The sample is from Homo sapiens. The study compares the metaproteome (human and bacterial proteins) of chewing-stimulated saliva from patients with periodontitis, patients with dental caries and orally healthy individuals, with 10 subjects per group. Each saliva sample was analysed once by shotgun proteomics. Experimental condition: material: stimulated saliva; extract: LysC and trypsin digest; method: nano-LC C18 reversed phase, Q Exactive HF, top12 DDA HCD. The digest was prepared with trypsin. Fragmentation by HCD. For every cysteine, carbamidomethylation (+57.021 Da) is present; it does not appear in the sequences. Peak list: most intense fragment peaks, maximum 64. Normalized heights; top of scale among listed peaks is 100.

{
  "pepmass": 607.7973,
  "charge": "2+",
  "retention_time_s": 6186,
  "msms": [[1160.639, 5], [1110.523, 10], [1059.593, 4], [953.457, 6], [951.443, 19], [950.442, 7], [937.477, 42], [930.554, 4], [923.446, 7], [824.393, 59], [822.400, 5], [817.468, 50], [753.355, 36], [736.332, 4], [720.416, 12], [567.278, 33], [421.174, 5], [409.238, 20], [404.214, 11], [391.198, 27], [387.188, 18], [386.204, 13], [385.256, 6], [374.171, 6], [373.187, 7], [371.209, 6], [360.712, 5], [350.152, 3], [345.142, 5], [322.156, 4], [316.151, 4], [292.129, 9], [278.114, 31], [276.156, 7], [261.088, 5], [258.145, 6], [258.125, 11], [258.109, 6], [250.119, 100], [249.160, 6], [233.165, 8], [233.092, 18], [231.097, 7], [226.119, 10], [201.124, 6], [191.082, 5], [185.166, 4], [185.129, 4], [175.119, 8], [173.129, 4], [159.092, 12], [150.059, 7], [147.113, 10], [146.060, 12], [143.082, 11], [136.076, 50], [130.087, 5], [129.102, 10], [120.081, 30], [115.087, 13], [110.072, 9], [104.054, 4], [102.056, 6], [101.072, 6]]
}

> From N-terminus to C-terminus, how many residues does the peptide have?
9 residues long.

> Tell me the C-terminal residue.
Lysine, symbol K.

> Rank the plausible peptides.
NYLAWYQQ[Deamidated]K
Chance of being right: 0.99
Runners-up: n/a

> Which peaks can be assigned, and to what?
Q immonium 101.072, y(1)-H2O 129.102, y(1)-NH3 130.087, Y immonium 136.076, y(1) 147.113, W immonium 159.092, int LA 185.129, a(2) 250.119, int QQ[Deamidated] 258.109, int AW 258.125, y(2)-H2O 258.145, b(2)-NH3 261.088, y(2) 276.156, b(2) 278.114, int YQ 292.129, int WY-CO 322.156, int WY 350.152, int LAW 371.209, b(3)-H2O 373.187, b(3)-NH3 374.171, y(3)-H2O 386.204, y(3)-NH3 387.188, b(3) 391.198, y(3) 404.214, int YQQ[Deamidated] 421.174, y(4) 567.278, y(5)-NH3 736.332, y(5) 753.355, y(6) 824.393, y(7) 937.477

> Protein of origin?
Immunoglobulin kappa variable 4-1 (IGKV4-1, P06312), residues 57 to 65 (shared; other genes: 1).